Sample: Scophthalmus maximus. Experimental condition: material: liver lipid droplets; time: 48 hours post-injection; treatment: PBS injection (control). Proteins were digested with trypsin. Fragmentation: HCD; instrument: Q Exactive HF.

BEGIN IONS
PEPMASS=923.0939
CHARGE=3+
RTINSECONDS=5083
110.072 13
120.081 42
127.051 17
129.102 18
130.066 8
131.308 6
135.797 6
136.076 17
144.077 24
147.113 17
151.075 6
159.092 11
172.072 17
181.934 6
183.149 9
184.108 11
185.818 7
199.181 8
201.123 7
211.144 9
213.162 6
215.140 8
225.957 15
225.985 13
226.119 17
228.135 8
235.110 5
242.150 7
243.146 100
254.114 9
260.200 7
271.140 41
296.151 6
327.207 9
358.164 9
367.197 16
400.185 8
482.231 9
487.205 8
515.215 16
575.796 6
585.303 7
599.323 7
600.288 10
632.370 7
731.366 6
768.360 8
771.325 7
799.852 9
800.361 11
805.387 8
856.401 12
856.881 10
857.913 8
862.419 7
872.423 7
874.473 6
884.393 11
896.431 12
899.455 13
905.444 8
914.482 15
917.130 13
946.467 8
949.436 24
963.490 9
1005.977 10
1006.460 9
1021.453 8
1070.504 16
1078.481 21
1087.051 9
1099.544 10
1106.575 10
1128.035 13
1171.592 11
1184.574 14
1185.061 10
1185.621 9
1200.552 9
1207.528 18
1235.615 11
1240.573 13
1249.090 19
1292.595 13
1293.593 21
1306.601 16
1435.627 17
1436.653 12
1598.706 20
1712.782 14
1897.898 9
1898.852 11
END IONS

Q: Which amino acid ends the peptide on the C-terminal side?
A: K = lysine.

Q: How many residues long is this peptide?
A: Residue count: 23.

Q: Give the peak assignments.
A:
  147.113 y1 +K
  367.197 y3 +YG
  482.231 y4 +D
  771.325 y7 +SSD
  884.393 y8 +L
  1021.453 y9 +H
  1078.481 y10 +G
  1207.528 y11 +E
  1306.601 y12 +V
  1435.627 y13 +E
  1598.706 y14 +Y
  799.852 y14²⁺
  856.401 y15²⁺ +L
  949.436 y16²⁺ +W
  1005.977 y17²⁺ +L
  1070.504 y18²⁺ +E
  1184.574 y20²⁺ +DI
  1249.090 y21²⁺ +E
  172.072 b1 +[Carbamidomethyl]-N
  271.140 b2 +V
  400.185 b3 +E
  515.215 b4 +D
  129.102 y1-H2O
  1240.573 y21-NH3²⁺
  254.114 b2-NH3
  144.077 a1
  243.146 a2
  201.123 internal LS
  358.164 internal EDI
  487.205 internal EDIE
  110.072 imm(H)
  136.076 imm(Y)
  159.092 imm(W)
  800.361 y14²⁺ isotope

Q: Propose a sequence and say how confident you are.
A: [Carbamidomethyl]-NVEDIELWLYEVEGHLSSDDYGK
Est. probability: 85%